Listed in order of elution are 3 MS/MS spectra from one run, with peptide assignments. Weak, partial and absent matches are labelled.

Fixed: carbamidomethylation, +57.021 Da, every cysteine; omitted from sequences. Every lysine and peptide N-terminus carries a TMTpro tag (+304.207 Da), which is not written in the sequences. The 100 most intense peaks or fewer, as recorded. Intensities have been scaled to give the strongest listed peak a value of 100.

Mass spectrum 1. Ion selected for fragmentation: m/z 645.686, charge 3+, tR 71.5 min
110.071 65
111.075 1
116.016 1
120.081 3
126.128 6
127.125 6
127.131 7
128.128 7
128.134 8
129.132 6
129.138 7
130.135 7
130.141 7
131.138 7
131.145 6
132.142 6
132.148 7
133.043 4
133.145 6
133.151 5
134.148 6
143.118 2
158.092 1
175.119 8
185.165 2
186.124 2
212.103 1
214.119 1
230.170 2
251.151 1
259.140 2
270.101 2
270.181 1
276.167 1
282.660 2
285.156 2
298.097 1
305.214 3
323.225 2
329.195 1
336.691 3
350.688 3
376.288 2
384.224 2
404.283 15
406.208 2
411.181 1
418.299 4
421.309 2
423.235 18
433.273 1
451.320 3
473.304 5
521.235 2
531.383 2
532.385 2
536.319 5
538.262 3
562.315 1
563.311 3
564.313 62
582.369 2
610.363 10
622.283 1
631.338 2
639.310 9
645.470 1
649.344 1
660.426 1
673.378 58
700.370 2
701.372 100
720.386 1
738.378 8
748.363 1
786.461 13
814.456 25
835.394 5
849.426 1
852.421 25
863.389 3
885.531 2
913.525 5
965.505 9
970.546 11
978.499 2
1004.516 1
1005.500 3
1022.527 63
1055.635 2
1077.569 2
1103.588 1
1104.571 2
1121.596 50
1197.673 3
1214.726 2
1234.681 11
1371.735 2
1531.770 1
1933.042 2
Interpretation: VCHLVGINVTDFTR
ID confidence: very strong, 99%
Molecular formula: C79[13C]7H140N22[15N]2O24S | Precursor neutral mass: 1934.036 Da
Matched peaks:
701.372: b3
110.071: imm(H)
1022.527: y9
564.313: b2
673.378: a3
1121.596: y10
852.421: y7
814.456: b4
423.235: y3
404.283: b1
786.461: a4
1234.681: y11
970.546: b6
639.310: y5
965.505: y8
175.119: y1
128.134: reporter
738.378: y6
128.128: reporter
129.138: reporter
131.138: reporter
130.135: reporter
127.131: reporter
130.141: reporter
132.148: reporter
129.132: reporter
126.128: reporter
127.125: reporter
131.145: reporter
134.148: reporter
132.142: reporter
133.145: reporter
133.151: reporter
835.394: y7-NH3
913.525: b5
536.319: a2
133.043: imm(C(cam))
1197.673: b8
538.262: y4
1005.500: y9-NH3
120.081: imm(F)
305.214: intact tag
285.156: int GIN
885.531: a5
259.140: y2-NH3
1104.571: y10-NH3
384.224: int VGIN
186.124: int NV-CO
376.288: a1
1371.735: y12
521.235: y4-NH3
270.101: int CH-CO
406.208: y3-NH3
270.181: int LVG
411.181: int CHL
158.092: y1-NH3
214.119: int NV
298.097: int CH
622.283: y5-NH3
1004.516: y9-H2O
111.075: imm(H)+i
251.151: int HL
276.167: y2
1531.770: y13
1103.588: y10-H2O

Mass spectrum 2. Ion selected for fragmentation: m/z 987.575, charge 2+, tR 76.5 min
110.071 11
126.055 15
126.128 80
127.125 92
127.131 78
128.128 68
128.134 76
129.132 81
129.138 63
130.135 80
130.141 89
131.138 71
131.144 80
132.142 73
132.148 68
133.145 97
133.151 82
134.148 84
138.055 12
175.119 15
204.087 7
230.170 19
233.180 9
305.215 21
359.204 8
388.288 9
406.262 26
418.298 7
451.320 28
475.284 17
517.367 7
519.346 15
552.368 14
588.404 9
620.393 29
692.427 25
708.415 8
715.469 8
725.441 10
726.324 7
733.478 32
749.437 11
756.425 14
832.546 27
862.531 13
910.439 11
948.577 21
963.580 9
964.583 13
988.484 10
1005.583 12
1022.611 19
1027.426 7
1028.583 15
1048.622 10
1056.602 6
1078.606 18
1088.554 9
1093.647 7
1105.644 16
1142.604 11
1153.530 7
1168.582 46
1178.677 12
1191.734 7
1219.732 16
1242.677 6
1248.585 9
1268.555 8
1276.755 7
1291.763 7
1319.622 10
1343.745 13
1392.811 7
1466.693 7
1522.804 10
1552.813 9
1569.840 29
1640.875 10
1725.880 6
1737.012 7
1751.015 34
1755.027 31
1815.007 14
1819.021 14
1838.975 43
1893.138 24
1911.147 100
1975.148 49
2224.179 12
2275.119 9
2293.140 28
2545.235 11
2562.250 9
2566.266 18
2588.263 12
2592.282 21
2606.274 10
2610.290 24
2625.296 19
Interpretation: TLTIVDTGIGM[+15.9949]TK
ID confidence: weak, 50%
Could also be: TLTLVDTGIGM[+15.9949]TK - weak, 50%
The sequence fits with Ile and with Leu.
Precursor neutral mass: 1973.135 Da
Matched peaks for the leading candidate:
133.145: reporter
127.125: reporter
130.141: reporter
134.148: reporter
133.151: reporter
129.132: reporter
126.128: reporter
131.144: reporter
130.135: reporter
127.131: reporter
128.134: reporter
132.142: reporter
131.138: reporter
132.148: reporter
128.128: reporter
129.138: reporter
733.478: b4
620.393: b3
451.320: y1
832.546: b5
406.262: b1
692.427: y4-CH4SO
305.215: intact tag
1078.606: y8-CH4SO
1105.644: b8
519.346: b2
756.425: y4
552.368: y2
862.531: y6-CH4SO
1142.604: y8
1048.622: b7
963.580: y7-CH4SO
715.469: b4-H2O

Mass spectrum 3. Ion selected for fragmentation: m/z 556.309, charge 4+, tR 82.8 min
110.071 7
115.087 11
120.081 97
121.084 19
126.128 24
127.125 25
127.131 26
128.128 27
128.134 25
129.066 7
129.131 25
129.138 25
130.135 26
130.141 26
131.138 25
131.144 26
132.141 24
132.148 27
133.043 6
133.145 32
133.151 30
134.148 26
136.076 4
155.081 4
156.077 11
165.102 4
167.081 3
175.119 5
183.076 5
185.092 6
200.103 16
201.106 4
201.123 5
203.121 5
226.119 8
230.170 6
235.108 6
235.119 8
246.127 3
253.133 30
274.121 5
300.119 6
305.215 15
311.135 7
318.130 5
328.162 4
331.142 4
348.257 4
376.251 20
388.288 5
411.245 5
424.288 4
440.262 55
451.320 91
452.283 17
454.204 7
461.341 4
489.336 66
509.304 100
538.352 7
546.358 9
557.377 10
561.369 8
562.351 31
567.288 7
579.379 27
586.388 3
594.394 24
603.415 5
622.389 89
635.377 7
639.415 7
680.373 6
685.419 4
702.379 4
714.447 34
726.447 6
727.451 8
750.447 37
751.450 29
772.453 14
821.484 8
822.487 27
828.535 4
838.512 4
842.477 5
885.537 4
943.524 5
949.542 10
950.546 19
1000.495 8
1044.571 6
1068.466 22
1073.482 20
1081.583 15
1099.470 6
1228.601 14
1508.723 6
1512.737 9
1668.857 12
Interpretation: FGIQAQMVTTDFQK
ID confidence: very strong, 99%
Molecular formula: C88[13C]14H162N20[15N]4O28S | Precursor neutral mass: 2221.207 Da
Matched peaks:
509.304: b2
120.081: imm(F)
451.320: y1
622.389: b3
750.447: b4
133.145: reporter
562.351: y2-NH3
133.151: reporter
751.450: b4+i
128.128: reporter
132.148: reporter
579.379: y2
130.135: reporter
130.141: reporter
127.131: reporter
134.148: reporter
131.144: reporter
131.138: reporter
129.131: reporter
127.125: reporter
129.138: reporter
128.134: reporter
594.394: a3
132.141: reporter
126.128: reporter
121.084: imm(F)+i
452.283: b1
200.103: int QA
305.215: intact tag
949.542: b6
561.369: y2-H2O
821.484: b5
300.119: int TTD-H2O
726.447: y3
201.123: int VT
318.130: int TTD
328.162: int QAQ
331.142: int AQM
424.288: a1
201.106: int QA+i

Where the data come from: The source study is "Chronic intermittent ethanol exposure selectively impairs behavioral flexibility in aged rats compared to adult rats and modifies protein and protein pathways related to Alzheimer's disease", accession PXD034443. The sample originates from Rattus norvegicus. Conditions of this sample: material: hippocampus; time: young adult (8 weeks old at start); tmt mix: ethanol gavage and water gavage rats; fraction: 13. Digestion: trypsin. Instrument for these spectra: Q Exactive HF.